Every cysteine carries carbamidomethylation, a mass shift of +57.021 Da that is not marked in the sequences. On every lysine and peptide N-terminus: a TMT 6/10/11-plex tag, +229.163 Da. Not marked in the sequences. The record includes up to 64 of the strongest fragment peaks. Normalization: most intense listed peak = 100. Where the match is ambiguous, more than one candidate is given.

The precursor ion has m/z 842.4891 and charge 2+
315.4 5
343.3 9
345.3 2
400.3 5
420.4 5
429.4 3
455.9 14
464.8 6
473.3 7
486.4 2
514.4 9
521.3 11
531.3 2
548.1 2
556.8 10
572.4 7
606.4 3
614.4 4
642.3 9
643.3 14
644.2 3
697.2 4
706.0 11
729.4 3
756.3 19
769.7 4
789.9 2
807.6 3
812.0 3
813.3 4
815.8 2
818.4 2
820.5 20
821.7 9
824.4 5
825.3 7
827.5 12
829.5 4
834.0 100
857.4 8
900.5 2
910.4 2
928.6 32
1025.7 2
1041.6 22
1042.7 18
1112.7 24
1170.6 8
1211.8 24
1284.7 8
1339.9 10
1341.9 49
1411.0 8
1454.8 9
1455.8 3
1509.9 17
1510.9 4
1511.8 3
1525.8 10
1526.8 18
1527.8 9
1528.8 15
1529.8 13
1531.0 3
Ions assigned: 834.0 (precursor-H2O++), 1341.9 (y13+), 928.6 (y9+), 1112.7 (b9+), 1211.8 (b10+), 1041.6 (b8+), 756.3 (b5+ or y7+), 1509.9 (b13+), 643.3 (y6+), 455.9 (y9-H2O++), 827.5 (y8+), 1339.9 (b11+), 343.3 (b1+), 642.3 (b4+), 514.4 (b3+), 1170.6 (y11+), 1284.7 (y12+), 857.4 (b6+), 1411.0 (b12+), 473.3 (y4+), 572.4 (y5+), 464.8 (y9++), 315.4 (a1+), 400.3 (b2+), 614.4 (a4+), 1510.9 (b13+ M+1), 829.5 (a6+), 644.2 (y6+ M+1), 345.3 (y3+), 1025.7 (y10-NH3+), 900.5 (a7+), 486.4 (a3+)
ID: LGNQNTALAVQAVR
Match confidence: 0.99
Mods: only the fixed ones | Backbone bonds with an ion: 12 of 13 | Precursor neutral mass: 1682.964 Da

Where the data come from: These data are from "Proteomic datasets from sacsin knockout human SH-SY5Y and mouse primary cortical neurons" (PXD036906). The sample was obtained from Mus musculus. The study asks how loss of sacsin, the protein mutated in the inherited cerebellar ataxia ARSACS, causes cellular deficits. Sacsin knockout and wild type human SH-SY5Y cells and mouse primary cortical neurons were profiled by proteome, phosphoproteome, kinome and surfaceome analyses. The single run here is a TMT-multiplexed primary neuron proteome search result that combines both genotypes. Proteins were digested with trypsin. Fragmentation mode: CID. The fragment scans are low resolution (about ±0.5 m/z).